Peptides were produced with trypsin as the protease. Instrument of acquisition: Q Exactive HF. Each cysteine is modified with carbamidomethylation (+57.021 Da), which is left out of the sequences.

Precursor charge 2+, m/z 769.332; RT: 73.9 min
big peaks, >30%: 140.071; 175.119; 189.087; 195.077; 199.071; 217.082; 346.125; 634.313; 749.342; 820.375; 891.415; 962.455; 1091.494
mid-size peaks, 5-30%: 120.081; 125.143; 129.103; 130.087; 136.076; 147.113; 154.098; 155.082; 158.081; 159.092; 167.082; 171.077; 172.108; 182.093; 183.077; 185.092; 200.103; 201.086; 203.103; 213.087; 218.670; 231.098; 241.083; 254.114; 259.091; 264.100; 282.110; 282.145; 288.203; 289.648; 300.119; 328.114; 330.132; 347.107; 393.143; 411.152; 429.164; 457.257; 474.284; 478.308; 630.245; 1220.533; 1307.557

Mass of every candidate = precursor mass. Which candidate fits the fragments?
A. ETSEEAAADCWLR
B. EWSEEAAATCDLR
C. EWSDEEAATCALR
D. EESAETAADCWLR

Candidate A: ETSEEAAADCWLR. Matched b and y ions per candidate: 12 for A, 2 for B, 2 for C and 9 for D.

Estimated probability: 99%
Ions assigned: immonium W (159.092), internal TS-H2O (171.077), y1 (175.119), internal EA-H2O (183.077), internal TS (189.087), internal SE-H2O (199.071), internal EA (201.086), a2 (203.103), b2-H2O (213.087), internal SE (217.082), b2 (231.098), internal EE-H2O (241.083), internal EE (259.091), y2 (288.203), b3-H2O (300.119), internal SEE-H2O (328.114), internal EEA (330.132), internal SEE (346.125), b4-H2O (429.164), y3-NH3 (457.257), y3 (474.284), y4 (634.313), y5 (749.342), y6 (820.375), y7 (891.415), y8 (962.455), y9 (1091.494), y10 (1220.533), y11 (1307.557)